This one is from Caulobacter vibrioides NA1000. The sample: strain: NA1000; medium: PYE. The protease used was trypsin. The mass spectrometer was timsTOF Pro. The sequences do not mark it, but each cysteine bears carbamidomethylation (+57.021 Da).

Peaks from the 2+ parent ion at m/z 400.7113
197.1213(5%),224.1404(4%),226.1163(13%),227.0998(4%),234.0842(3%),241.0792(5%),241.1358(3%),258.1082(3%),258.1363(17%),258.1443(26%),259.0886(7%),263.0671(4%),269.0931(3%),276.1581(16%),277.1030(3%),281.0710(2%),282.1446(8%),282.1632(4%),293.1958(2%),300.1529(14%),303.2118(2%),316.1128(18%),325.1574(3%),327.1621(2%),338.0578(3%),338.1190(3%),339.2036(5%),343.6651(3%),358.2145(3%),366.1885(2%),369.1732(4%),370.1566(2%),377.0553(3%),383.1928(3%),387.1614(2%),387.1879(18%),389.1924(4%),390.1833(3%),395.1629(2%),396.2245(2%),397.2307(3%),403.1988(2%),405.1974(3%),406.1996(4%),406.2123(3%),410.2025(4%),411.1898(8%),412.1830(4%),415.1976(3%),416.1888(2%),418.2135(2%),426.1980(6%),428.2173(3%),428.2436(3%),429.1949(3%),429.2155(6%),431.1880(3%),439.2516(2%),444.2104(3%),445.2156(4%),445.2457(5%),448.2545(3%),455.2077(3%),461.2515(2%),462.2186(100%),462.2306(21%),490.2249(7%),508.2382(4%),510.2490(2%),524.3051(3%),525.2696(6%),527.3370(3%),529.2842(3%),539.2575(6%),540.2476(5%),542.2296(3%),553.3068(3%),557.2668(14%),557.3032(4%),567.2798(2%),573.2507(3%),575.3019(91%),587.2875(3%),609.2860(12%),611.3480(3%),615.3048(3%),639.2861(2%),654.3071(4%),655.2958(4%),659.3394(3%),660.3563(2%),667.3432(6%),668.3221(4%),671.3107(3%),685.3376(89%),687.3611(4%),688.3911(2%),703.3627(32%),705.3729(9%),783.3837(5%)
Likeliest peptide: PQIGEEK
Assignment confidence: firm
Theoretical neutral mass: 799.4076 Da
Precursor mass error: +0.6 ppm
Backbone bonds with an ion: 6 of 6
Organism: Caulobacter vibrioides
Cleavage: one end was not made by the enzyme
Order not shown by the fragments: none
Annotated peaks: 276.1581 = y2+, 405.1974 = y3+, 462.2186 = y4+, 575.3019 = y5+, 703.3627 = y6+, 226.1163 = b2+, 339.2036 = b3+, 396.2245 = b4+, 525.2696 = b5+, 654.3071 = b6+, 258.1443 = y2-H2O+, 387.1879 = y3-H2O+, 444.2104 = y4-H2O+, 557.3032 = y5-H2O+, 343.6651 = y6-NH3++, 508.2382 = b5-NH3+, 282.1446 = int. IGE-H2O, 300.1529 = int. IGE, 316.1128 = int. GEE, 428.2173 = int. QIGE, 429.1949 = int. IGEE